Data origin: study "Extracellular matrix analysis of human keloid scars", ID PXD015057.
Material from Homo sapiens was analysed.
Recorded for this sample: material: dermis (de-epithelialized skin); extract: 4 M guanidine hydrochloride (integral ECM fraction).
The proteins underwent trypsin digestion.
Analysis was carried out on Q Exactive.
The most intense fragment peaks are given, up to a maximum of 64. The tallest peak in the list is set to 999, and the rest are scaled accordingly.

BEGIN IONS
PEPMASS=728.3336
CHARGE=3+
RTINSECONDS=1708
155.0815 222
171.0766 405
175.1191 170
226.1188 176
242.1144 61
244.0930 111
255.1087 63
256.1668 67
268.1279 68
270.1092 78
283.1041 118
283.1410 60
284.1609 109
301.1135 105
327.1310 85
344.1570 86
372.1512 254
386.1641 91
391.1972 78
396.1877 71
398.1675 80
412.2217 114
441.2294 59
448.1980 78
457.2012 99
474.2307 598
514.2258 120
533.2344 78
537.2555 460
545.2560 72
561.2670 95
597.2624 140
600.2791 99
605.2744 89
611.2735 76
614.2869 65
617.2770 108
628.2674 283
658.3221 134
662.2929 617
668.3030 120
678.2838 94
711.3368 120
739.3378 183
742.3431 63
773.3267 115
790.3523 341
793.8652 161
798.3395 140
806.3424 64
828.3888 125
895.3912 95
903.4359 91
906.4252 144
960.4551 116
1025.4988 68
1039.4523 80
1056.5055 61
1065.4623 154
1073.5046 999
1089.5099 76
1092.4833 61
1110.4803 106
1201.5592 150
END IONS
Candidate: GDAGAPGAP(ox)GSQGAP(ox)GLQGMP(ox)GER
Certainty: 0.70
Peak labels:
y_10+: 1073.5046
y_6+: 662.2929
y_4+: 474.2307
y_10++: 537.2555
internal-P(ox)G: 171.0766
y_7+: 790.3523
b_5+: 372.1512
internal-PG: 155.0815
internal-GAP: 226.1188
y_1+: 175.1191
y_16++: 793.8652
y_12+: 1201.5592
y_19++: 906.4252
b_8+: 597.2624
internal-P(ox)GSQGA: 514.2258
b_4-H2O+: 283.1041
y_9+: 960.4551
y_7-NH3+: 773.3267
internal-P(ox)GLQ: 412.2217
b_3+: 244.0930
internal-P(ox)GL: 284.1609
b_14+: 1110.4803
b_4+: 301.1135
internal-P(ox)GLQGM: 600.2791
y_4-NH3+: 457.2012
internal-P(ox)GSQ: 386.1641
y_8+: 903.4359
y_5+: 605.2744
y_3-NH3+: 344.1570
b_13+: 1039.4523
internal-PGAP(ox)G: 396.1877
internal-GAP(ox): 242.1144
internal-GAPG: 283.1410